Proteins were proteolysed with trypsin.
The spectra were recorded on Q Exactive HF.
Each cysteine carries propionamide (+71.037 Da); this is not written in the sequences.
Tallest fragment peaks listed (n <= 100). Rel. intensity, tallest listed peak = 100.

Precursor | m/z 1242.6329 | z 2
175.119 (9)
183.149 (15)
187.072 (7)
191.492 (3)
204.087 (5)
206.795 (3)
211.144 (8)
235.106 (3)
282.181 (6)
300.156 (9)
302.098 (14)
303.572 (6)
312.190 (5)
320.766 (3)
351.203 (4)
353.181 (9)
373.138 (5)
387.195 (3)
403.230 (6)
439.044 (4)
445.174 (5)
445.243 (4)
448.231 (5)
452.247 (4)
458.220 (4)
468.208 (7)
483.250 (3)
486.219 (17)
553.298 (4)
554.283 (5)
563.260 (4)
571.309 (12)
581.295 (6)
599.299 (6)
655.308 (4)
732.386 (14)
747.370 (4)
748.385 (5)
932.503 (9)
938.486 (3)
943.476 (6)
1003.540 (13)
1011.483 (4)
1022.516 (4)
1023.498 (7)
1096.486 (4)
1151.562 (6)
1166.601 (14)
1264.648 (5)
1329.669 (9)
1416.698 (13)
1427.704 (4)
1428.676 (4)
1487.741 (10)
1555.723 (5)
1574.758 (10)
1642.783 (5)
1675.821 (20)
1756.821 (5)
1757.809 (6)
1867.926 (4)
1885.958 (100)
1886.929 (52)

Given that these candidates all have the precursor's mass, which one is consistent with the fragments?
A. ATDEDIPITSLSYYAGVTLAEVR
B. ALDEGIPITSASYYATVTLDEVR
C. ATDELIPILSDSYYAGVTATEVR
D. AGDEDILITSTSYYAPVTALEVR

Best fit: B

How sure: high, 99%
Peaks accounted for:
175.119	y1
403.230	y3
732.386	y6
932.503	y8
1003.540	y9
1166.601	y10
1329.669	y11
1416.698	y12
1487.741	y13
1574.758	y14
1675.821	y15
1885.958	y17
943.476	y17^2
300.156	b3
486.219	b5
599.299	b6
1867.926	y17-H2O
468.208	b5-H2O
581.295	b6-H2O
571.309	a6
183.149	internal-IP-CO
187.072	internal-EG
211.144	internal-IP
235.106	internal-YA
302.098	internal-DEG
312.190	internal-PIT